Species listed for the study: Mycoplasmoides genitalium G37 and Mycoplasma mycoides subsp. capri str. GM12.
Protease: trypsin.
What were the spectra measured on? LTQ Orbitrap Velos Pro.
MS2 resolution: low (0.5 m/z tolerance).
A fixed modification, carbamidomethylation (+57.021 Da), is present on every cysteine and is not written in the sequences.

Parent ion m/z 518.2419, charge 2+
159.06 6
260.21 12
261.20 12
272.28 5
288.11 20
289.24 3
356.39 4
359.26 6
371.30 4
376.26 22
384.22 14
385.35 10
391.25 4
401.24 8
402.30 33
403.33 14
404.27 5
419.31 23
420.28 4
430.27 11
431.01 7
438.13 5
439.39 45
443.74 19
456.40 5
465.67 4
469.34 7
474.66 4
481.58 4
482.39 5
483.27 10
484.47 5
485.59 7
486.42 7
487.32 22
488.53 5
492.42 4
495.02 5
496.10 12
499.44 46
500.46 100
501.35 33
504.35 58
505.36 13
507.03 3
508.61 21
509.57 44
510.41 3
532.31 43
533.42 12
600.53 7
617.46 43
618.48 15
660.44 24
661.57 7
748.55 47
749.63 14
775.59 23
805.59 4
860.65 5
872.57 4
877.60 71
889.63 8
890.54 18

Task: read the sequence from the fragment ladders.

The precursor at m/z 518.2419 with charge 2+ has a neutral mass of 1034.469 Da.

For the y series, read from the C-terminus and start from water plus a proton (19.018):
y2 261.20: +242.18 = possibly E + L/I, or K/Q + N (order not shown)
y3 376.26: +115.06 = D
y4 504.35: +128.09 = K/Q
y5 617.46: +113.11 = L/I
y6 748.55: +131.09 = M
y7 877.60: +129.05 = E
Whole peptide (MH+) minus the last y ion: 157.88 = possibly A + S, or G + T (order not shown)

We read the b series from the N-terminus, starting from a proton (1.007):
b2 159.06: +158.05 = possibly A + S, or G + T (order not shown)
b3 288.11: +129.05 = E
b4 419.31: +131.20 = M
b5 532.31: +113.00 = L/I
b6 660.44: +128.13 = K/Q
b7 775.59: +115.15 = D
b8 889.63: +114.04 = N
Last b -> MH+ - H2O (whole peptide): 127.84 = K/Q

Reading, N- to C-terminus: [158.05]EML(K/Q)DN(K/Q) (unresolved stretches are given as masses). Each L may be isoleucine.

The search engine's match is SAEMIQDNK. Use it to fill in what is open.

158.05 Da is SA, whose residues add up to 158.069.
Calculated mass 1034.470 Da; observed 1034.469 Da.

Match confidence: 99%
Assigned peaks:
  261.20 y2
  376.26 y3
  504.35 y4
  617.46 y5
  748.55 y6
  877.60 y7
  439.39 y7(2+)
  159.06 b2
  288.11 b3
  419.31 b4
  532.31 b5
  660.44 b6
  775.59 b7
  889.63 b8
  359.26 y3-NH3
  486.42 y4-H2O
  487.32 y4-NH3
  401.24 b4-H2O
  872.57 b8-NH3
  260.21 a3
  391.25 a4
  509.57 precursor-H2O(2+)
  420.28 b4 isotope
  505.36 y4 isotope
  533.42 b5 isotope
  618.48 y5 isotope
  661.57 b6 isotope
  749.63 y6 isotope